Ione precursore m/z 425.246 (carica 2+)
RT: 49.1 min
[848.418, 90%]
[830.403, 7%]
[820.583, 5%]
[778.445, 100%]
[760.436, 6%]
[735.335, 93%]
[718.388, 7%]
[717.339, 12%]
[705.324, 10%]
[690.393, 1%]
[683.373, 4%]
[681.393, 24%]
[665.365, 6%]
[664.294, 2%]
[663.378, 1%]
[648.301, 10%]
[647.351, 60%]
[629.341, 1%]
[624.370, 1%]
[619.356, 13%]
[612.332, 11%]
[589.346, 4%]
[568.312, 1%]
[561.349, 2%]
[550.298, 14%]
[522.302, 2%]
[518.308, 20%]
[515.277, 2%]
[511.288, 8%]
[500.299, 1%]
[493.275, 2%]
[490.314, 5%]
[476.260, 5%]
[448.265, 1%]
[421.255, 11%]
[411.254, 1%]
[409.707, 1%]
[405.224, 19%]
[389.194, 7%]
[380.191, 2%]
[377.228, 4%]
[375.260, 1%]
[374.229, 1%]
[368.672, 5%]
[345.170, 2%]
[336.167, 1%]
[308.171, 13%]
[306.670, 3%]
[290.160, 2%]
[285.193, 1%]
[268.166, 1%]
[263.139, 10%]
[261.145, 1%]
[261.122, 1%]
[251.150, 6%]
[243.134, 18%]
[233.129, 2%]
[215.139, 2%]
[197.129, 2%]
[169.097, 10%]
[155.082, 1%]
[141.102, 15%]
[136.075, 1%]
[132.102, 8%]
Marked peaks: y1 132.102; y2 261.145; y3 374.229; y4 511.288; y5 624.370; y6 681.393; y7 778.445; b2 169.097; b5 476.260; b6 589.346; b7 718.388; y2-H2O 243.134; y4-H2O 493.275; y6-H2O 663.378; y7-H2O 760.436; a2 141.102; a5 448.265; a6 561.349; a7 690.393; internal PGL 268.166; internal GLH 308.171; internal HLE 380.191; internal PGLH 405.224; internal GLHL 421.255; internal PGLHL 518.308; internal PGLHLE 647.351
Candidate: APGLHLEL
Est. probability: 0.99
Molecular formula: C39H64N10O11
Bonds covered: 7 of 7
Protein match: Interferon regulatory factor 7 (IRF7, Q92985)
Residues whose order the peaks leave open: none

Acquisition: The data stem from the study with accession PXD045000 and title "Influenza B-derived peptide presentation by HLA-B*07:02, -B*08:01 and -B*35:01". The biological source of the sample is Homo sapiens. Protease: none. Acquisition was done on Q Exactive.